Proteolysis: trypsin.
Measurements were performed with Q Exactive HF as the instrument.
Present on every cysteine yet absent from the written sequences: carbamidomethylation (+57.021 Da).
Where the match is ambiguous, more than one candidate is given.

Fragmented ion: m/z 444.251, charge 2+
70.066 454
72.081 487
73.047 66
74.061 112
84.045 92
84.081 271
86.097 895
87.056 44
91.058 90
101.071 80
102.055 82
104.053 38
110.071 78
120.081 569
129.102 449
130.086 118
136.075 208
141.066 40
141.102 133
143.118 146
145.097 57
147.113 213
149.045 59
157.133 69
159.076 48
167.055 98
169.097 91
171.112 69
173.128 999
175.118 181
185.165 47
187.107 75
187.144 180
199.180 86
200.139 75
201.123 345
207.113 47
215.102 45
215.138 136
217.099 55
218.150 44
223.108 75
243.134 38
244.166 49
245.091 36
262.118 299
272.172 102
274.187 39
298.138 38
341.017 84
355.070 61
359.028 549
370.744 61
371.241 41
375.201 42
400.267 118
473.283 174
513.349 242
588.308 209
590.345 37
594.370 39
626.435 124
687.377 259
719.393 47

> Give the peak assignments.
y1 175.118
y4 473.283
y5 588.308
y6 687.377
b2 201.123
a2 173.128
immonium V 72.081
immonium Q-NH3 84.045
immonium L/I 86.097
immonium Q 101.071

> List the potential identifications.
SIVDGQLR
Probability: 0.99
Other candidates: none
Likely also present: FNILKPR, 2+, precursor 444.28. Ions: b2 262.118, y2 272.172, b3 375.201, y3 400.267, y4 513.349, y5 626.435